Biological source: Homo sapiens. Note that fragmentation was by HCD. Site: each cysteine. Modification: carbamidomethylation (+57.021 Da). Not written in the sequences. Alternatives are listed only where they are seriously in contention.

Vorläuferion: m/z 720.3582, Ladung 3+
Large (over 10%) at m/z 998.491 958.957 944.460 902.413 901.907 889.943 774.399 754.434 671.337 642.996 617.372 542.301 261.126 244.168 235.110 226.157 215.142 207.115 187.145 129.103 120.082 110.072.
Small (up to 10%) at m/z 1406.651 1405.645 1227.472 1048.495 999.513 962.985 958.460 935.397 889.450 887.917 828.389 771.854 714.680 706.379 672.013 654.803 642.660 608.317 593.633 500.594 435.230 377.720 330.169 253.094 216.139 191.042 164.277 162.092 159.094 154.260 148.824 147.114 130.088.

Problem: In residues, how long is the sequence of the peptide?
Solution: It contains 18 residues.

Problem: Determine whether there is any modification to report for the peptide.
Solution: Negative.

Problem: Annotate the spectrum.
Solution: H immonium = 110.072, F immonium = 120.082, y1-H2O = 129.103, y1-NH3 = 130.088, y1 = 147.114, a2 = 207.115, y2-H2O = 226.157, b2 = 235.110, y2 = 244.168, int DH = 253.094, int PY = 261.126, y6++ = 377.720, y7++ = 435.230, y5 = 617.372, y17+++ = 671.337, parent-NH3+++ = 714.680, y6 = 754.434, b13++ = 771.854, y13++ = 774.399, y15++ = 889.450, b15++ = 901.907, b15++ iso1 = 902.413, b8 = 935.397, b16++ = 958.460, y16++ = 962.985, y8 = 998.491, b9 = 1048.495, b12 = 1405.645, b12 iso1 = 1406.651

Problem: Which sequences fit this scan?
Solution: FSFTEHGELLEDHPYIPK
How sure: 0.99